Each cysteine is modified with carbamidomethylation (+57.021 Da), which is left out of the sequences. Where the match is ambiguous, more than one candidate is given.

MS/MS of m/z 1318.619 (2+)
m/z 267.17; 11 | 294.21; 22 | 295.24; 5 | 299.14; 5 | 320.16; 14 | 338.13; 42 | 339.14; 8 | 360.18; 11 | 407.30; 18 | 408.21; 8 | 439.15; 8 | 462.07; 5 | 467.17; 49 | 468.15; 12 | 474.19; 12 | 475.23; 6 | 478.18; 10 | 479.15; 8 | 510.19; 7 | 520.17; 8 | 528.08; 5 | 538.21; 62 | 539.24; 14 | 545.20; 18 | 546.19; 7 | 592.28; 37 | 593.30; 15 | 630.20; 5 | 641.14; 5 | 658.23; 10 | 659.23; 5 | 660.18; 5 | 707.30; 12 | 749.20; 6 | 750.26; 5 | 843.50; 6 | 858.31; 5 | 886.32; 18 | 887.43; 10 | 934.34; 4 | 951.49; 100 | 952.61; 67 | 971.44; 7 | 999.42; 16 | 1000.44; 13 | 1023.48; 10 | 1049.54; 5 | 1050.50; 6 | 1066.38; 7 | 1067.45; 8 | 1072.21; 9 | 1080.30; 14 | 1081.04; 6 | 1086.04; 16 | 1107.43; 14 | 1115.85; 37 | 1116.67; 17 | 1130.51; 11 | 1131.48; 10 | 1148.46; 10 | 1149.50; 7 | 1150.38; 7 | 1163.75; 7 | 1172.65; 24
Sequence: SLHEAPNHIMNYYDPFDNALFK - secure, 99%
Modified residues: none
Formula: C121H170N30O35S
Monoisotopic mass: 2635.2166 Da
Matched intensity: 66%
Bond coverage: 14 of 21
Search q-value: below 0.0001
Protein match: Methionine aminopeptidase 2 (mapB, O34484)
Protein positions: 173-194
Organism: Bacillus subtilis
Neutral mass: 2635.223 Da
Annotation: 294.21 y2 | 407.30 y3 | 478.18 y4 | 592.28 y5 | 707.30 y6 | 951.49 y8 | 1066.38 y9 | 338.13 b3 | 467.17 b4 | 538.21 b5 | 749.20 b7 | 886.32 b8 | 999.42 b9 | 1130.51 b10 | 1115.85 b19^2+ | 934.34 y8-NH3 | 1049.54 y9-NH3 | 320.16 b3-H2O | 520.17 b5-H2O | 439.15 a4 | 510.19 a5 | 858.31 a8 | 971.44 a9 | 468.15 b4 isotope | 539.24 b5 isotope | 593.30 y5 isotope | 887.43 b8 isotope | 952.61 y8 isotope

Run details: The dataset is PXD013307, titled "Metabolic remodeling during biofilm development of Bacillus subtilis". Organism: Bacillus subtilis subsp. subtilis NCIB 3610 = ATCC 6051 = DSM 10. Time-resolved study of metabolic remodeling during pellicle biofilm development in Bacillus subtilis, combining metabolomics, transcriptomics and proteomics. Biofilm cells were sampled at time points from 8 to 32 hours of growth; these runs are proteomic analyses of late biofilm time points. Sample conditions: strain: NCIB 3610; material: pellicle biofilm cells; time: 28 h. Proteins were cut into peptides with trypsin. Precursors were fragmented using HCD. The fragment scans are low resolution (about ±0.5 m/z).